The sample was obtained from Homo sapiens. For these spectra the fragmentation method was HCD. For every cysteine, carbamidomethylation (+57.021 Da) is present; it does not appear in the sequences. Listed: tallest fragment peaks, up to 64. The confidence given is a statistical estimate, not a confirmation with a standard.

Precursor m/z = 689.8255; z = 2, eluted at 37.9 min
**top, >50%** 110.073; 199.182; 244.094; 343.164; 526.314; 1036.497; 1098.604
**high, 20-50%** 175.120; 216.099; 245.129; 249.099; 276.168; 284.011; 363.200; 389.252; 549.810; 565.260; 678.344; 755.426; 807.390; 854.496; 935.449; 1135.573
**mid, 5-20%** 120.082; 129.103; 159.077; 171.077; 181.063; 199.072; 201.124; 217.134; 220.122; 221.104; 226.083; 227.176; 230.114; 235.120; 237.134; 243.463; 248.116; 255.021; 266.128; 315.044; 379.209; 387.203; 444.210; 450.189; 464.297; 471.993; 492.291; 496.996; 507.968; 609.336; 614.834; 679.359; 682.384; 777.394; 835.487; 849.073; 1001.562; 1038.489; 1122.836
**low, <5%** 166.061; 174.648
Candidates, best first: {"NEVTQEISDSTR": 0.99}
Mods: none
Chemical formula: C54H91N17O25
Calculated mass: 1377.6372 Da
Explained intensity: 42%
Bond coverage: 9 of 11
Protein match: Mitogen-activated protein kinase kinase kinase kinase 3 (MAP4K3, Q8IVH8)
Residues: 846-857
Organism: Homo sapiens
Residues whose order the peaks leave open: N1-E2, S8-D9
Ion assignments:
- y1, 175.120
- internal-VT, 201.124
- a2, 216.099
- b2-H2O, 226.083
- internal-TQ, 230.114
- b2, 244.094
- y2, 276.168
- b3, 343.164
- y3, 363.200
- b4, 444.210
- y5, 565.260
- y6, 678.344
- y7, 807.390
- y8, 935.449
- y9, 1036.497
- y10, 1135.573